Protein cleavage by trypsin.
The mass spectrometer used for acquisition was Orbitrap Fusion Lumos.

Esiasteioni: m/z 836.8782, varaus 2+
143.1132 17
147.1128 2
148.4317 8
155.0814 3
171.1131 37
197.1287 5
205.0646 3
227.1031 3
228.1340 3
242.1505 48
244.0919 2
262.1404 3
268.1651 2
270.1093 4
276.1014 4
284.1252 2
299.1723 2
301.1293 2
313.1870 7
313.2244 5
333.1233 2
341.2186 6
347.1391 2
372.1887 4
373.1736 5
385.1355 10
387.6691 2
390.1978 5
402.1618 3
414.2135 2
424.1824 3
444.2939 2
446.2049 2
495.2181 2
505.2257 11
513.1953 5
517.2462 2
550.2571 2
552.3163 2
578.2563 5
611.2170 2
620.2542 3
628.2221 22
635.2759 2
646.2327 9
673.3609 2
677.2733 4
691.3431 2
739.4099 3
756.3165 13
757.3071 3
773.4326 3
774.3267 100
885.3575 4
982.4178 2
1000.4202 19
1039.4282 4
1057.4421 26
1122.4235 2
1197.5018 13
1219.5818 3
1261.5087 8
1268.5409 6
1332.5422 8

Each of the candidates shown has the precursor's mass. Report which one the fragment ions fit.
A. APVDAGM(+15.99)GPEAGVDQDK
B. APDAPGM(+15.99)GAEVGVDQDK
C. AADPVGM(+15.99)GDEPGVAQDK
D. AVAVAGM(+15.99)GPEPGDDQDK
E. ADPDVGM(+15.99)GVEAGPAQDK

Best fit: D
Matched b and y ions per candidate: 5 for A, 5 for B, 3 for C, 14 for D and 4 for E.

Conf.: very strong
Peak labels: 147.1128 y1, 155.0814 internal-GP, 171.1131 b2, 205.0646 internal-GM(+15.99), 227.1031 internal-PE, 228.1340 internal-VAG, 242.1505 b3, 244.0919 internal-DQ, 262.1404 y2, 270.1093 internal-PGD, 276.1014 internal-AGM(+15.99), 284.1252 internal-GPE, 299.1723 internal-AVAG, 313.2244 a4, 333.1233 internal-AGM(+15.99)G, 341.2186 b4, 372.1887 y3-18, 373.1736 y3-17, 385.1355 internal-PGDD, 390.1978 y3, 505.2257 y4, 513.1953 internal-PGDDQ, 552.3163 b7-64, 620.2542 y5, 628.2221 internal-PGDDQD, 677.2733 y6, 756.3165 y7-18, 757.3071 y7-17, 774.3267 y7, 885.3575 y8-18, 982.4178 y9-18, 1000.4202 y9, 1039.4282 y10-18, 1057.4421 y10, 1197.5018 y12-64, 1261.5087 y12, 1268.5409 y13-64, 1332.5422 y13